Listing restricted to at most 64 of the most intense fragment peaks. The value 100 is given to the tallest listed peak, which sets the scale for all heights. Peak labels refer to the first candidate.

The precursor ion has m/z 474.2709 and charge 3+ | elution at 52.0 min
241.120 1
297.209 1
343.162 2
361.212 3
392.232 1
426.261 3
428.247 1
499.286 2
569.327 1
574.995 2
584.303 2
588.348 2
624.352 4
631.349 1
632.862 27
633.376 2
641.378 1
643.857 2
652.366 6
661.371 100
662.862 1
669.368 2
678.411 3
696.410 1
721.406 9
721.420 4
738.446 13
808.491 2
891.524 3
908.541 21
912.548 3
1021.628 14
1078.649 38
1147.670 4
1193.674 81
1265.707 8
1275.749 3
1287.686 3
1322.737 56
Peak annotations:
b(4): 343.162
y(6)-17(2+): 361.212
y(7)(2+): 426.261
y(5)-17: 624.352
y(12)(2+): 632.862
y(5): 641.378
y(13)(2+): 661.371
y(6)-17: 721.406
y(6): 738.446
y(8)-17: 891.524
y(8): 908.541
y(9): 1021.628
y(10): 1078.649
y(11): 1193.674
Top candidate: VGAN[Deamidated]GLGLPVNRPR
Probability: 0.98
Modifications: deamidation on N4; Explained intensity: 73%; Bond coverage: 9 of 13; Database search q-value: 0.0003; Precursor neutral mass: 1419.791 Da; Order not fixed by the main ion series: V10-R14

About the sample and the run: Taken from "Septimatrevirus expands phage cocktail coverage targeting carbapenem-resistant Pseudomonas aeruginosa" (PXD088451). Digestion enzyme: trypsin. MS instrument: timsTOF HT.